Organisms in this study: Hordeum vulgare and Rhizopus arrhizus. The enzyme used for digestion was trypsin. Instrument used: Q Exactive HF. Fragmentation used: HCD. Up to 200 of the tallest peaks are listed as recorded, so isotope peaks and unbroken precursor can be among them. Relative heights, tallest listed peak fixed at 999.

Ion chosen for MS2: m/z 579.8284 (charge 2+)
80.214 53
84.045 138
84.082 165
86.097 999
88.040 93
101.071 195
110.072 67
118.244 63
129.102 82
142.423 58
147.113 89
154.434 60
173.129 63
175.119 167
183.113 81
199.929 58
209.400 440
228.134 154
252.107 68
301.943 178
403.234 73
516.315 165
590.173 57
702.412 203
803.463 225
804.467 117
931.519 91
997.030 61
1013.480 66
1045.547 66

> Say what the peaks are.
175.119 is y1 +R, 403.234 is y3 +VE, 516.315 is y4 +L, 702.412 is y6 +SV, 803.463 is y7 +T, 931.519 is y8 +Q, 228.134 is b2 +LN, 84.045 is imm E-H2O, 86.097 is imm L/I, 101.071 is imm Q, 804.467 is y7 M+1

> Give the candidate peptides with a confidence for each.
1. LNQTSVLVER, 99%

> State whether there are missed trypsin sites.
It has none.

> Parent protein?
Cytochrome c oxidase subunit 2 (cox2, Q3T4D4, Rhizopus oryzae), residues 207 to 216; number of other genes with the same peptide: 1.